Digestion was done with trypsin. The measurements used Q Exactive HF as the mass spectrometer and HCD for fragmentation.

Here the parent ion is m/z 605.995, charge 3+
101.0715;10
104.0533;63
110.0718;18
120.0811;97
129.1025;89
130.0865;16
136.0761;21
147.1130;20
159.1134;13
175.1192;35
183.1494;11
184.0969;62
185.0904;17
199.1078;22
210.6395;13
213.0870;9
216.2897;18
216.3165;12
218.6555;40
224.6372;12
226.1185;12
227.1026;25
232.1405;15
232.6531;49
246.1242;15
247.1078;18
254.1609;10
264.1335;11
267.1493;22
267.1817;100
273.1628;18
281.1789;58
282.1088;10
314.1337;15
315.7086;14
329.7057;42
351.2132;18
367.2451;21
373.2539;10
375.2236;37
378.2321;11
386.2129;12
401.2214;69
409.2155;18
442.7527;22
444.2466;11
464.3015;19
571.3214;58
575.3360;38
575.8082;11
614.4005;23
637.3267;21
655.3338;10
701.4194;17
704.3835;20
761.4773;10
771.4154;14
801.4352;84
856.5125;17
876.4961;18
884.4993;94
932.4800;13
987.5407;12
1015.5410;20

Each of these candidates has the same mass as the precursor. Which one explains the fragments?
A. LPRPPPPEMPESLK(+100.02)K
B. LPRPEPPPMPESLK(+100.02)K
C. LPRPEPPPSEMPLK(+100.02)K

Answer A: LPRPPPPEMPESLK(+100.02)K. Series b and y, matched ions: 16 for A, 13 for B and 8 for C.

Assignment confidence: 99%
Peak labels:
104.05 → M immonium
129.10 → y1-H2O
130.09 → y1-NH3
147.11 → y1
175.12 → b3-H2O²⁺
183.15 → a2
199.11 → internal-PE-CO
227.10 → internal-PE
232.65 → b4²⁺
254.16 → internal-PR
281.18 → b5²⁺
314.13 → internal-PES
329.71 → b6²⁺
351.21 → internal-PRP
367.25 → b3
375.22 → y2
378.23 → b7²⁺
401.22 → y6²⁺
442.75 → b8²⁺
464.30 → b4
575.34 → y4
655.33 → internal-PESLK(+100.02)
704.38 → y5
801.44 → y6
884.50 → b8
932.48 → y7
987.54 → a9
1015.54 → b9